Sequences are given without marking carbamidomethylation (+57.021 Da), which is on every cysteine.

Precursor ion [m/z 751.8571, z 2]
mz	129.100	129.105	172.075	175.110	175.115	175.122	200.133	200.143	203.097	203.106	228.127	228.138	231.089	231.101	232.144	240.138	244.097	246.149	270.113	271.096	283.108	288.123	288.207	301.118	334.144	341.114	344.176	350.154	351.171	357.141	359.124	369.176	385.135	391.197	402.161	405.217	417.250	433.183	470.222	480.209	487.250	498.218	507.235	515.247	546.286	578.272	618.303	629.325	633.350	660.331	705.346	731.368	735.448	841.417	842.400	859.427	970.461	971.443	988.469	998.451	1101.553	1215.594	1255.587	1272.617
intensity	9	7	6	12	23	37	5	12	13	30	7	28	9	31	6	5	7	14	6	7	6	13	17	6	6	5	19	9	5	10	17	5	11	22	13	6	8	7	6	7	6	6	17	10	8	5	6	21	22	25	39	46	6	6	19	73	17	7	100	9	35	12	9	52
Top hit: TEGNLEQANEELR [0.70]; alternatively TEGNLEQANQ[+0.9840]ELR [0.20]
Different peptides fit this precursor.
What each peak is (first sequence): 385.14 [b4-NH3+]; 402.16 [b4+]; 417.25 [y3+]; 487.25 [a5+]; 498.22 [b5-NH3+]; 515.25 [b5+]; 546.29 [y4+]; 660.33 [y5+]; 731.37 [y6+]; 841.42 [y7-H2O+]; 842.40 [y7-NH3+]; 859.43 [y7+]; 970.46 [y8-H2O+]; 971.44 [y8-NH3+]; 988.47 [y8+]; 1101.55 [y9+]; 1215.59 [y10+]; 1255.59 [y11-NH3+]; 1272.62 [y11+]

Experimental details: Source species: Homo sapiens. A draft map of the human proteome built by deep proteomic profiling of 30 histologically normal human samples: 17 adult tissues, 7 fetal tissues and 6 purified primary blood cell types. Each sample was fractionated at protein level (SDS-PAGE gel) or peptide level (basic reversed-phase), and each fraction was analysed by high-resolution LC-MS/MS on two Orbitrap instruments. Sample conditions: clinical group: histologically normal; time: adult; material: frontal cortex; extract: basic reversed-phase peptide fractionation; method: basic reversed-phase fractionation, LTQ Orbitrap Elite; fraction: 10. Proteolysis: trypsin. Frag. method: HCD.